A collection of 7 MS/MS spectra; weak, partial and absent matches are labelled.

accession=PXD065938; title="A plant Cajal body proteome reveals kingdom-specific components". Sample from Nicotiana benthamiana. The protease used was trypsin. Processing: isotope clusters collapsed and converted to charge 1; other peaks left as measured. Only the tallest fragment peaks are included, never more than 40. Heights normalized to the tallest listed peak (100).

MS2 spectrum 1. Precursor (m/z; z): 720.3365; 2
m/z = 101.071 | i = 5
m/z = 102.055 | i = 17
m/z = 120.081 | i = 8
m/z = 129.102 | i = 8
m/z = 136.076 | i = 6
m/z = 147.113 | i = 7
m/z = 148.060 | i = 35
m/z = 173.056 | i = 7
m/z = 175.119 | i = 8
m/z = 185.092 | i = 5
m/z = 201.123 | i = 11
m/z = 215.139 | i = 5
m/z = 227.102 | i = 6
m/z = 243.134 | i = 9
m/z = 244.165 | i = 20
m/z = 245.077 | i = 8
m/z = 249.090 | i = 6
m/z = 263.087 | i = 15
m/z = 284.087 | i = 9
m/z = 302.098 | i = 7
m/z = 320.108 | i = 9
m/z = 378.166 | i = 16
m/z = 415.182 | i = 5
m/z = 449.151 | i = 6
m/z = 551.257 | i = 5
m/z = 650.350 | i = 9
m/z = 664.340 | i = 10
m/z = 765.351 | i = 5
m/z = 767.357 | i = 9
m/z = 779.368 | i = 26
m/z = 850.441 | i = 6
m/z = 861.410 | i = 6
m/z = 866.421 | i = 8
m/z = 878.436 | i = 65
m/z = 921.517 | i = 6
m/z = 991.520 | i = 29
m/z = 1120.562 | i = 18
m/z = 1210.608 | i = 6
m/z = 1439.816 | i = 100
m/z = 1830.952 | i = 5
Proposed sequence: AMEELVSSPDFSK 80% / FADDLGTSSEELR 10%
The fragments do not clearly separate these candidates.
Labelled peaks for the leading candidate: 102.055 E immonium, 120.081 F immonium, 129.102 y1-H2O, 147.113 y1, 767.357 y7, 866.421 y8

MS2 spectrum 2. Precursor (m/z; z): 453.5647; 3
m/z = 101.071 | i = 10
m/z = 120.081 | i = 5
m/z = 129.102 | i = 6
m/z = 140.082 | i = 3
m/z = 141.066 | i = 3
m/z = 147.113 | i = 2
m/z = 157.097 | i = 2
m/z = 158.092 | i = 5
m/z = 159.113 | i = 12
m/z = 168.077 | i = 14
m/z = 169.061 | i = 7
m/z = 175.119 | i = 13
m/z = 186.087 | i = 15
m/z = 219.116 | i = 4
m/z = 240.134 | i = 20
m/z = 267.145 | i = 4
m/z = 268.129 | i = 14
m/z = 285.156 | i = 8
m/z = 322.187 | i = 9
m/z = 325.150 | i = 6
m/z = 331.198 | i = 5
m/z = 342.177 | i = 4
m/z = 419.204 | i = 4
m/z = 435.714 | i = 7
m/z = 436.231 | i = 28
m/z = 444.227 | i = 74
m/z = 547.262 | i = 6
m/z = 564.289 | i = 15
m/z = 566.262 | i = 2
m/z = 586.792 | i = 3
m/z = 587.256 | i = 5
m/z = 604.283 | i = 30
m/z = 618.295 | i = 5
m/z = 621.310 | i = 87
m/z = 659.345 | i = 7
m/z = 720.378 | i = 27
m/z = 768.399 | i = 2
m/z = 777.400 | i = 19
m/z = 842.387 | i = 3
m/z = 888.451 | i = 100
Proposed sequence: SVDDIGTKPDPSK 90%
Bond coverage: 4 of 12
Labelled peaks: 129.102 y1-H2O, 147.113 y1, 157.097 y3-H2O 2+, 159.113 a2, 331.198 y3, 586.792 y11 2+, 587.256 b6

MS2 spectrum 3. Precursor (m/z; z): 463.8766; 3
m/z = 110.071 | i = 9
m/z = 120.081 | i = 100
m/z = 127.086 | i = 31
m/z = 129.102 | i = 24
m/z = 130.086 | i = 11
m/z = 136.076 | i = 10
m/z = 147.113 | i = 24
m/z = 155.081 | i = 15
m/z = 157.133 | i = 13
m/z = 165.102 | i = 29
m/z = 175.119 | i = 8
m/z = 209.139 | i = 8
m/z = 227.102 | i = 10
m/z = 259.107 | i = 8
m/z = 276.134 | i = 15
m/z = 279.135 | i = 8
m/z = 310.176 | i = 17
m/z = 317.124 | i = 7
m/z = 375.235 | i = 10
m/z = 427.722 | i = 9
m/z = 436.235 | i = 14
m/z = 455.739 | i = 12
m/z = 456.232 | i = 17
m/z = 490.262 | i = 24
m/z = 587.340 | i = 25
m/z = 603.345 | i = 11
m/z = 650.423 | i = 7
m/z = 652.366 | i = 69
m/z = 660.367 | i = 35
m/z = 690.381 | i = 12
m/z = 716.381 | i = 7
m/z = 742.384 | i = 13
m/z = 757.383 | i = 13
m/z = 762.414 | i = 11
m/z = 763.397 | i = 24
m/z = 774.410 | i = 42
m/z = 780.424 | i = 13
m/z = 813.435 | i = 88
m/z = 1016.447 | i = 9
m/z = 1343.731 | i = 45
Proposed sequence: M(ox)FFEKHEDYK 60%
Labelled peaks: 110.071 H immonium, 120.081 F immonium, 129.102 y1-H2O, 130.086 y1-NH3, 136.076 Y immonium, 147.113 y1, 310.176 y2, 1016.447 b8-CH4SO

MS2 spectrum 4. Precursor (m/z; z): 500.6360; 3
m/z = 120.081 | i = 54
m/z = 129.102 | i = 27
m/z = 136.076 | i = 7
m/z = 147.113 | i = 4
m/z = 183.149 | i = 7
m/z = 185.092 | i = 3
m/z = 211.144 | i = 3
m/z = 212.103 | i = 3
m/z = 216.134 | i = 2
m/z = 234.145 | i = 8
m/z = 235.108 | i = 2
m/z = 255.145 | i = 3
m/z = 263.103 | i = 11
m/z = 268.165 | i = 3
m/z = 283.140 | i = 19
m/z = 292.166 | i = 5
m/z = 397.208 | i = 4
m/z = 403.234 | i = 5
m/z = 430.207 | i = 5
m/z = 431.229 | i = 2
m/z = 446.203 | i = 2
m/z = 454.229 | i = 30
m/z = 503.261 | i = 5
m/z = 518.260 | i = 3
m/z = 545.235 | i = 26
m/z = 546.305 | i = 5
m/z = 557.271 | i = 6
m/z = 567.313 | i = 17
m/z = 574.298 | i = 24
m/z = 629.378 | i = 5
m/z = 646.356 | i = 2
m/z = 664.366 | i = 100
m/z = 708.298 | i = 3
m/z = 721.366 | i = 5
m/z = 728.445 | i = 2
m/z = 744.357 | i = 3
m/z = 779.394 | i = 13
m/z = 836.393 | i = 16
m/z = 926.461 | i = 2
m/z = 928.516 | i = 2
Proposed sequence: YIRPVVADVAVVAK 60%
Labelled peaks: 129.102 y1-H2O, 136.076 Y immonium, 147.113 y1, 629.378 b5, 728.445 b6

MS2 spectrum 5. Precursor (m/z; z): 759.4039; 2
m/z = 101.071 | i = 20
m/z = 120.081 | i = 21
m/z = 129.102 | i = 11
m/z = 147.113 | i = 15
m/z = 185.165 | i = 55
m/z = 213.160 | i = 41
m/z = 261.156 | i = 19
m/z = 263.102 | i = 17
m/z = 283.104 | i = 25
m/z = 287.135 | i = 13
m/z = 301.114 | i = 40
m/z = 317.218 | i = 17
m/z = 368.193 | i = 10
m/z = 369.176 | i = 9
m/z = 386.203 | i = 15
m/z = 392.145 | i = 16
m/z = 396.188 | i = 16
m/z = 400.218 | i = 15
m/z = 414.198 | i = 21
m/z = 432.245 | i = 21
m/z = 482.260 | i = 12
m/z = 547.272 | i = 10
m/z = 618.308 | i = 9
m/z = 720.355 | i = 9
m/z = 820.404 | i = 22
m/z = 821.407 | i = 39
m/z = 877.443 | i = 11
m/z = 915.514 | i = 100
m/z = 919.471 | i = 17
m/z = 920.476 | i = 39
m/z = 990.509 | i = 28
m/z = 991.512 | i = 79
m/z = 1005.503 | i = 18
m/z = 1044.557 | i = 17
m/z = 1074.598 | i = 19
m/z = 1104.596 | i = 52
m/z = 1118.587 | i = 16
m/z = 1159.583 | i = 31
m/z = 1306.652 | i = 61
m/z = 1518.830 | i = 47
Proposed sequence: ASQLLQM(ox)EVAAVGGK 90%
Bond coverage: 6 of 14
Labelled peaks: 101.071 Q immonium, 129.102 y1-H2O, 147.113 y1, 261.156 y3, 287.135 b3, 400.218 b4, 877.443 y9, 1005.503 y10, 1118.587 y11

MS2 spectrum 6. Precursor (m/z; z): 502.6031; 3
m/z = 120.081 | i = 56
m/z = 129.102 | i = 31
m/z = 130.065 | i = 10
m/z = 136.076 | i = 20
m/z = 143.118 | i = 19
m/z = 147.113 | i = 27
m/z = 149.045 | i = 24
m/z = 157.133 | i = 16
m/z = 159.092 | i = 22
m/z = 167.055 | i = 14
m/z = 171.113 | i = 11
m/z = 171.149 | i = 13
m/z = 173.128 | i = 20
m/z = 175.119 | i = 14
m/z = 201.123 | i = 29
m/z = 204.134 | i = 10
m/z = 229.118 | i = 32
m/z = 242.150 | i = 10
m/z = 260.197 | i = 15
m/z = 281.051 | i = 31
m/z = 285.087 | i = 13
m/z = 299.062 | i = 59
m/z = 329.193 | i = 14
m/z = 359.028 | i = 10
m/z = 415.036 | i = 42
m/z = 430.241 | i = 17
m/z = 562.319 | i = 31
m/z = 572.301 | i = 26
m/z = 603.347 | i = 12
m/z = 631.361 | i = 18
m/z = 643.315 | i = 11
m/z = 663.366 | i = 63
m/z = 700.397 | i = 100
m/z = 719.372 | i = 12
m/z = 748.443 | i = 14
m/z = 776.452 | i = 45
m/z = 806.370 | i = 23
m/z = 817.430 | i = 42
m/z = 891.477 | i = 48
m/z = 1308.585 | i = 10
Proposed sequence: DKSGALFSPSVAAQK 90%
Bond coverage: 5 of 14
Labelled peaks: 120.081 F immonium, 129.102 y1-H2O, 147.113 y1, 242.150 internal GAL, 572.301 b6, 603.347 y6, 700.397 y7, 719.372 b7

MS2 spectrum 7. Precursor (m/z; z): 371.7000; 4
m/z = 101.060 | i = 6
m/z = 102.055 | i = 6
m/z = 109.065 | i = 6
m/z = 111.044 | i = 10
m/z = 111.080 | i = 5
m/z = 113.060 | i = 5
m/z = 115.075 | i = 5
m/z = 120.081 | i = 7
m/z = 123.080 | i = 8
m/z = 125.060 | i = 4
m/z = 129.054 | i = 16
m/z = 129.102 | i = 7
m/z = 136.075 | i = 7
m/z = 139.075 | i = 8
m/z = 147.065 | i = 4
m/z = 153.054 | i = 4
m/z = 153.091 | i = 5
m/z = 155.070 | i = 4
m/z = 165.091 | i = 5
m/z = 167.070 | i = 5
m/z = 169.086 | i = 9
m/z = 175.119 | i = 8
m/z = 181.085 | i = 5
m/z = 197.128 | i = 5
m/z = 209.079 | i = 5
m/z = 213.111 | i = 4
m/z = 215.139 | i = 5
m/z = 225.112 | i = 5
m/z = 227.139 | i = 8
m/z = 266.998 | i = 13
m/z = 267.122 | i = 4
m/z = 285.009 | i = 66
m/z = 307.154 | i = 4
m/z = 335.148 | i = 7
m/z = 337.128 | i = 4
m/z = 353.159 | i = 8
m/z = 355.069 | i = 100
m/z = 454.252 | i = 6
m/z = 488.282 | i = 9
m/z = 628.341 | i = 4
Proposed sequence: FRPQSLSDVAAHR 60%
Labelled peaks: 120.081 F immonium, 175.119 y1, 454.252 y4